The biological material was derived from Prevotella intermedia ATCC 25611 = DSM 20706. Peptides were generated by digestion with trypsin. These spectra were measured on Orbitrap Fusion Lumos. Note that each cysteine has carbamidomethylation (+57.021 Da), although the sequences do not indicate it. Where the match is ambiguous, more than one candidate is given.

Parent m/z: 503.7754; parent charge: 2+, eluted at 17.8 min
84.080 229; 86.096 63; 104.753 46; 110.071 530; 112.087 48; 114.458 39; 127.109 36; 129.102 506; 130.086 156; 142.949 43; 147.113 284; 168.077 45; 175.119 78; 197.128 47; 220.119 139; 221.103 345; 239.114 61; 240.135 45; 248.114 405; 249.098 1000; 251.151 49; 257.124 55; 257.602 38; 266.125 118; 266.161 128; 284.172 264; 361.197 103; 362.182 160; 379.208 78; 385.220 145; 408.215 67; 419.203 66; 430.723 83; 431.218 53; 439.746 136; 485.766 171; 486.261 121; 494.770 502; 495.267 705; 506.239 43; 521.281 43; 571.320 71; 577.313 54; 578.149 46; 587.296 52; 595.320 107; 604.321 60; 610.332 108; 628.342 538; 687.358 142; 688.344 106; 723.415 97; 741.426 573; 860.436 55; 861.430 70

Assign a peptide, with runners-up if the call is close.
QHLGSVTHK (confidence 99%)

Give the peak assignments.
  147.113 y1
  284.172 y2
  385.220 y3
  571.320 y5
  628.342 y6
  741.426 y7
  439.746 y8^2
  266.125 b2
  379.208 b3
  860.436 b8
  430.723 b8^2
  129.102 y1-18
  130.086 y1-17
  266.161 y2-18
  610.332 y6-18
  723.415 y7-18
  248.114 b2-18
  249.098 b2-17
  361.197 b3-18
  362.182 b3-17
  419.203 b4-17
  506.239 b5-17
  604.321 b6-18
  494.770 parent-18^2
  495.267 parent-17^2
  221.103 int. TH-18
  239.114 int. TH
  251.151 int. HL
  84.080 imm. K-17
  86.096 imm. L/I
  110.071 imm. H

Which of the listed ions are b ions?
b2, b3 and b8.

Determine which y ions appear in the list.
y1, y2, y3, y5, y6, y7 and y8.

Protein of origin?
Glycosyl transferase family 2 (CTM46_05675, A0A2D3LKD5), residues 203 to 211; number of other genes with the same peptide: 13.

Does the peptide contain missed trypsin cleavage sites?
Zero.